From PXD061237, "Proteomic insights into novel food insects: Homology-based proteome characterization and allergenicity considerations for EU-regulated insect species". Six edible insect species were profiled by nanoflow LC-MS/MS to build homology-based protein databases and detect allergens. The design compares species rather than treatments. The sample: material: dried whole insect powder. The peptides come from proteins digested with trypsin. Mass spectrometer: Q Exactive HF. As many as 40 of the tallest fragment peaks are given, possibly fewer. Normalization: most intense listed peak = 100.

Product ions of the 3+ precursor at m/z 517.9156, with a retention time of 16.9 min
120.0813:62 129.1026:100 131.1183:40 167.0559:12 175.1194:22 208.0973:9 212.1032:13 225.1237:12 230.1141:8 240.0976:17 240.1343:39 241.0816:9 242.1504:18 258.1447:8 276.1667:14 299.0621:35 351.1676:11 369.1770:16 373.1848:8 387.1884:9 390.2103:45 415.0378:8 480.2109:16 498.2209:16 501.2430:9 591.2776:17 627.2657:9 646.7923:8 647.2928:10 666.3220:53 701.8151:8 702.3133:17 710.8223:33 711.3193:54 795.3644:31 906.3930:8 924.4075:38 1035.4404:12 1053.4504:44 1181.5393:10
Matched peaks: {"immonium F": 120.08, "y1": 175.12, "b2-NH3": 225.12, "int(EK-H2O)": 240.13, "b2": 242.15, "int(EK)": 258.14, "y2": 276.17, "int(EKE-H2O)": 369.18, "y3-NH3": 373.18, "int(EKE)": 387.19, "y3": 390.21, "y4-H2O": 501.24, "y9++": 591.28, "y10-H2O++": 646.79, "y10-H2O++ M+1": 647.29, "y5": 666.32, "y11-H2O++": 710.82, "y11-NH3++": 711.32, "y6": 795.36, "y7-H2O": 906.39, "y7": 924.41, "y8-H2O": 1035.44, "y8": 1053.45, "y9": 1181.54}
Best candidate: IQEKEEEFENTR (0.99)
Formula: C65H102N18O26 | Matched intensity: 64% | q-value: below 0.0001